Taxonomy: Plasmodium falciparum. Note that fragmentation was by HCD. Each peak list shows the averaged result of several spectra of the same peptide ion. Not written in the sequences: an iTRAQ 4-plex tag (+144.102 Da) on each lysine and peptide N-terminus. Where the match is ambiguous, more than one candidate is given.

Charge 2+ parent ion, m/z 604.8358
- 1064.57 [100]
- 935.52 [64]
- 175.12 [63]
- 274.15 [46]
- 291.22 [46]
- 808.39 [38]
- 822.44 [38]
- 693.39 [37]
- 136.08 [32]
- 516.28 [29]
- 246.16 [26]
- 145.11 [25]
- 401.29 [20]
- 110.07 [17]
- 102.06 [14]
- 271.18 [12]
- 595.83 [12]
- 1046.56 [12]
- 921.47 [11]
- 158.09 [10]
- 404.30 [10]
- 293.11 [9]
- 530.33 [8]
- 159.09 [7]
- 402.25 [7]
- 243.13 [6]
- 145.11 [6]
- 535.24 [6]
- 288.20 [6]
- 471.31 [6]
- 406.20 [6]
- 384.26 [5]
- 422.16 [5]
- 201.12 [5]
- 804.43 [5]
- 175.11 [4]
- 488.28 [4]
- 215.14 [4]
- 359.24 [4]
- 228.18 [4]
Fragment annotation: y1 +R 175.12, y2 +L 288.20, y3 +L 401.29, y4 +E 530.33, y5 +Y 693.39, y6 +E 822.44, y7 +I 935.52, b1 +E 274.15, b3 +IE 516.28, b5 +YE 808.39, b6 +L 921.47, y1-NH3 158.09, y2-NH3 271.18, y3-NH3 384.26, y6-H2O 804.43, a1 246.16, a2 359.24, a3 488.28, parent-H2O^2 595.83, internal IE-CO 215.14, internal IE 243.13, internal EY 293.11, internal IEY 406.20, internal EYE 422.16, internal IEYE 535.24, imm. E 102.06, imm. Y 136.08, intact tag 145.11
Match: EIEYELLR (confident)
PTMs: only the fixed ones
Elemental formula: C52[13C]3H89N12[15N]O17
Explained intensity: 71%
Residues whose order the peaks leave open: none